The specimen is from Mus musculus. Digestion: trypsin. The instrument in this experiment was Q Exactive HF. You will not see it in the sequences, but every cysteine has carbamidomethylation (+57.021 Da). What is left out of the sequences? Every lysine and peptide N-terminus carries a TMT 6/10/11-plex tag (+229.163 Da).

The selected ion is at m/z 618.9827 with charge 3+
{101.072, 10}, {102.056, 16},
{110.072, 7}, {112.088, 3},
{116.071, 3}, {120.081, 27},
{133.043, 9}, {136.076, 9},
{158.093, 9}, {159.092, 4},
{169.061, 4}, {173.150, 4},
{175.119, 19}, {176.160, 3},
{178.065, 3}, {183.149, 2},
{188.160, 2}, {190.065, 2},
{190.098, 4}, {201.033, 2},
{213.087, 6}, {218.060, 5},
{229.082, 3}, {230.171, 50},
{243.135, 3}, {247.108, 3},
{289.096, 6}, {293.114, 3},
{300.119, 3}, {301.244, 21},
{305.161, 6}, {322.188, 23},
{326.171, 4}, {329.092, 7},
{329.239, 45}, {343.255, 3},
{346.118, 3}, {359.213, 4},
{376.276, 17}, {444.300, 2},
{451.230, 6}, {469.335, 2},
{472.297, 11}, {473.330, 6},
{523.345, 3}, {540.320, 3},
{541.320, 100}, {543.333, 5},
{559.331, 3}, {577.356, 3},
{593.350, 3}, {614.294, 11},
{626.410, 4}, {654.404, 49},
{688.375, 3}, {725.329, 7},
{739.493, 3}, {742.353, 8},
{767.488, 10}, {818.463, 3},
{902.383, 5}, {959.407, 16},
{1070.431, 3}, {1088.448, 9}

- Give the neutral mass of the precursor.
  A neutral mass of 1853.926 Da follows from (m/z − 1.00728) × 3.

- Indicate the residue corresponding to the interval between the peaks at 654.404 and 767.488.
  gap=113.084; residue=leucine or isoleucine (L/I); residue mass=113.084

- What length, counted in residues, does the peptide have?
  13 residues in total.

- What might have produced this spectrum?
  VPDLLEGCQYEFR
Certainty: 99%

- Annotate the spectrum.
  imm Q (101.072); imm E (102.056); imm R-NH3 (112.088); imm F (120.081); imm C(cam) (133.043); imm Y (136.076); y1-NH3 (158.093); y1 (175.119); internal-GC-CO (190.065); internal-PD (213.087); internal-GC (218.060); intact tag (230.171); internal-LE (243.135); internal-CQ (289.096); internal-YE (293.114); a1 (301.244); y2-NH3 (305.161); y2 (322.188); internal-PDL (326.171); b1 (329.239); internal-GCQ (346.118); y3 (451.230); b3 (541.320); y4 (614.294); a4 (626.410); b4 (654.404); y5-NH3 (725.329); a5 (739.493); y5 (742.353); b5 (767.488); y6 (902.383); y7 (959.407); y8-H2O (1070.431); y8 (1088.448)

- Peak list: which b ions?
  b1, b3, b4 and b5.

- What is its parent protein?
  Titin (Ttn, A2ASS6), residues 18862 to 18874.

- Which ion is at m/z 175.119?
  m/z 175.119, ion y1, the last residue (R), charge 1+.

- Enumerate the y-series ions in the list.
  y1, y2, y3, y4, y5, y6, y7 and y8.